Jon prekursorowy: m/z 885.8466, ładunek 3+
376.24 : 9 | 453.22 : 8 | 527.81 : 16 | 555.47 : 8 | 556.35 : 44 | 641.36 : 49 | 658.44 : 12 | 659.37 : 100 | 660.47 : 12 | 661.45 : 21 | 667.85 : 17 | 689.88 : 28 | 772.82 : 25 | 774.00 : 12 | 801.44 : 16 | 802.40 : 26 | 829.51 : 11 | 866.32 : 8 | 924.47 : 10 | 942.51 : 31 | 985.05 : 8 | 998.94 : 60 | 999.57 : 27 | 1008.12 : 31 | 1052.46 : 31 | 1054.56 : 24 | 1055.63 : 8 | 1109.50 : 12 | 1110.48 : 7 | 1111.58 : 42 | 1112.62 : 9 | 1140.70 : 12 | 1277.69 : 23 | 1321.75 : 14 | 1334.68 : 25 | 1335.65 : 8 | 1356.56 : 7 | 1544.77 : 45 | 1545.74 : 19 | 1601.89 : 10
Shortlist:
* [TMT6plex]-GPSGIP[Oxidation]GLQGPAGPIGPQGLP[Oxidation]GLK[TMT6plex], probability 70%
Fragment matches: 376.24 y1+, 453.22 b3-H2O+, 527.81 y8++, 555.47 b10++, 556.35 y9++, 641.36 b5+, 659.37 y4+, 660.47 y4+ isotope, 661.45 y11++, 667.85 b13++, 689.88 y12++, 772.82 b15++, 801.44 b16++, 802.40 y15++, 829.51 y6+, 866.32 y16++, 924.47 b8+, 942.51 b19++, 998.94 b20++, 1008.12 y19++, 1052.46 b9+, 1054.56 y8+, 1109.50 b10+, 1110.48 b10+ isotope, 1111.58 y9+, 1112.62 y9+ isotope, 1140.70 b23++, 1277.69 b12+, 1321.75 y11+, 1334.68 b13+, 1335.65 b13+ isotope, 1544.77 b15+, 1545.74 b15+ isotope, 1601.89 b16+

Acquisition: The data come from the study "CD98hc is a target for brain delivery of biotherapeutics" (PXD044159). The sample was taken from Homo sapiens. The study engineers an Fc-based transport vehicle binding CD98hc (SLC3A2) to carry antibodies across the blood-brain barrier, and characterises its kinetics and biodistribution in knock-in mice and cynomolgus monkeys. These runs are TMT-multiplexed proteomics of isolated brain vessels (capillaries), likely used to profile membrane transporter targets such as CD98hc at the blood-brain barrier. The runs are two TMT sets, each split into 8 high-pH fractions. The protease used was trypsin. Tandem mass spectra were obtained on Orbitrap Fusion by means of CID fragmentation. Fragment masses are of low resolution, good to about 0.5 m/z.